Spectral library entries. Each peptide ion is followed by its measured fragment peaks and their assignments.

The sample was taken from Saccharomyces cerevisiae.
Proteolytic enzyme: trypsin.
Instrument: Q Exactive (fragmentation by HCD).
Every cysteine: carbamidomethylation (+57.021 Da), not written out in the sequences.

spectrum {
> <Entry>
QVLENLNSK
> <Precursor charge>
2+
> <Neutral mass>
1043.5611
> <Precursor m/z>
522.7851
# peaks
- 84.045 (115) imm(E-H2O)
- 84.081 (321) imm(K-NH3)
- 86.097 (999) imm(L/I)
- 87.056 (71) imm(N)
- 101.071 (88) a1+
- 102.055 (123) imm(E)
- 120.081 (387)
- 129.102 (294) y1-H2O+
- 130.086 (153) y1-NH3+
- 136.075 (149)
- 142.110 (90)
- 147.112 (317) y1+
- 152.070 (257)
- 165.102 (75)
- 173.128 (215)
- 175.118 (120)
- 182.128 (307)
- 183.112 (326)
- 200.139 (331) a2+
- 201.123 (85)
- 210.123 (146) b2-H2O+
- 215.138 (131) LE-CO internal
- 228.133 (98) b2+
- 234.144 (136) y2+
- 243.134 (140) LE internal
- 258.143 (93)
- 265.154 (360)
- 311.134 (84)
- 329.144 (87)
- 348.187 (125) y3+
- 357.178 (74) LEN internal
- 366.137 (129)
- 513.781 (202) parent-H2O++
- 552.279 (88)
- 566.294 (89) b5-H2O+
- 575.312 (148) y5+
- 704.355 (149) y6+
- 717.378 (138)
- 752.391 (111)
- 817.438 (189) y7+
}
Probability: 99%

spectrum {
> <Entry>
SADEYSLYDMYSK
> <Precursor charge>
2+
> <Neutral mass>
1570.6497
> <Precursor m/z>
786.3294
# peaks
- 129.102 (135) y1-H2O+
- 130.087 (108) y1-NH3+
- 131.082 (570) a2+
- 136.076 (362) imm(Y)
- 147.113 (168) y1+
- 159.075 (587) b2+
- 187.070 (79) AD internal
- 201.123 (94) SL internal
- 216.135 (51) y2-H2O+
- 217.081 (177) DE-CO internal
- 234.144 (435) y2+
- 245.076 (763) DE internal
- 249.121 (79)
- 251.102 (106) YS internal
- 253.092 (50)
- 256.093 (105) b3-H2O+
- 274.103 (834) b3+
- 279.095 (50) YD internal
- 346.177 (113)
- 375.151 (122) a4+
- 385.130 (147) b4-H2O+
- 397.203 (470) y3+
- 403.141 (240) b4+
- 408.138 (184) DEY internal
- 410.132 (165)
- 461.200 (51)
- 477.161 (97)
- 479.215 (115) SLYD internal
- 521.191 (50)
- 528.250 (388) y4+
- 592.243 (99)
- 643.281 (379) y5+
- 644.273 (52)
- 806.346 (621) y6+
- 919.408 (368) y7+
- 1006.451 (999) y8+
- 1169.517 (427) y9+
- 1170.502 (267)
- 1171.527 (94)
- 1413.604 (108) y11+
}
Probability: 99%

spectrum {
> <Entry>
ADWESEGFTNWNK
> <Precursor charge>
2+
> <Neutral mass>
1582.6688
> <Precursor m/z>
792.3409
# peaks
- 120.081 (85) imm(F)
- 129.102 (127) y1-H2O+
- 130.065 (151)
- 136.076 (86)
- 147.112 (110) y1+
- 157.133 (117)
- 159.091 (999) imm(W)
- 170.060 (105)
- 185.129 (46)
- 187.070 (44) b2+
- 187.087 (93)
- 216.098 (95) TN internal
- 261.154 (210) y2+
- 299.102 (143)
- 301.129 (82) NW internal
- 302.112 (108) DW internal
- 316.128 (191) WE internal
- 355.139 (93) b3-H2O+
- 373.147 (172) b3+
- 385.147 (50)
- 447.237 (188) y3+
- 561.275 (144) y4+
- 571.219 (50) b5-H2O+
- 582.255 (84)
- 662.327 (256) y5+
- 665.785 (49)
- 687.281 (45)
- 773.409 (140)
- 800.363 (148)
- 809.398 (94) y6+
- 866.412 (351) y7+
- 871.419 (100)
- 995.458 (162) y8+
- 1065.475 (45) y9-NH3+
- 1082.498 (393) y9+
- 1090.519 (135)
- 1163.505 (88)
- 1193.512 (77) y10-H2O+
- 1211.509 (135) y10+
- 1212.550 (74)
}
Probability: 99%

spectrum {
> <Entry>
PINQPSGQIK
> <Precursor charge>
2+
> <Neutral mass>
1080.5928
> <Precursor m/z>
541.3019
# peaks
- 84.045 (33) imm(Q-NH3)
- 84.081 (92) imm(K-NH3)
- 86.097 (230) imm(L/I)
- 87.055 (42) imm(N)
- 101.071 (44) imm(Q)
- 129.102 (120) y1-H2O+
- 130.086 (86) y1-NH3+
- 132.076 (72)
- 147.112 (146) y1+
- 173.092 (29)
- 183.149 (999) a2+
- 185.091 (37) PS internal
- 186.087 (36) GQ internal
- 211.143 (317) b2+
- 218.149 (38)
- 226.081 (28)
- 228.133 (32) IN internal
- 243.108 (85) NQ internal
- 259.139 (27)
- 260.196 (58) y2+
- 273.119 (32) SGQ internal
- 325.186 (164) b3+
- 342.212 (109)
- 370.170 (152) QPSG internal
- 403.228 (37)
- 418.717 (47)
- 445.275 (48) y4+
- 453.246 (70) b4+
- 455.259 (32)
- 481.202 (29)
- 483.254 (87) PSGQI internal
- 516.310 (37)
- 532.308 (44) y5+
- 629.360 (578) y6+
- 739.406 (29) y7-H2O+
- 740.395 (105) y7-NH3+
- 836.422 (42)
- 854.433 (61) y8-NH3+
- 871.460 (296) y8+
- 984.546 (49) y9+
}
Probability: 99%

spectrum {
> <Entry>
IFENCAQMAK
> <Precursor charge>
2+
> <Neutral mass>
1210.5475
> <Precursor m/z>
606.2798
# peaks
- 84.045 (25) imm(E-H2O)
- 84.081 (121) imm(K-NH3)
- 86.091 (23)
- 86.097 (999) imm(L/I)
- 91.857 (67)
- 101.071 (21) imm(Q)
- 120.081 (776) imm(F)
- 129.102 (155) y1-H2O+
- 130.065 (22)
- 130.086 (99) y1-NH3+
- 133.043 (24) imm(C(cam))
- 136.075 (23)
- 143.118 (110)
- 145.097 (47)
- 147.112 (184) y1+
- 173.091 (23)
- 200.103 (23) AQ internal
- 215.138 (48)
- 218.150 (124) y2+
- 233.164 (649) a2+
- 249.123 (114) FE-CO internal
- 261.158 (207) b2+
- 275.080 (49) NC internal
- 277.117 (83) FE internal
- 295.102 (21)
- 349.189 (138) y3+
- 366.138 (21)
- 386.111 (45)
- 457.149 (42)
- 460.223 (54) y4-NH3+
- 477.248 (70) y4+
- 548.284 (109) y5+
- 708.311 (91) y6+
- 805.316 (25)
- 822.358 (188) y7+
- 933.383 (56) y8-H2O+
- 934.370 (68) y8-NH3+
- 951.396 (359) y8+
- 1098.477 (95) y9+
- 1099.463 (91)
}
Probability: 99%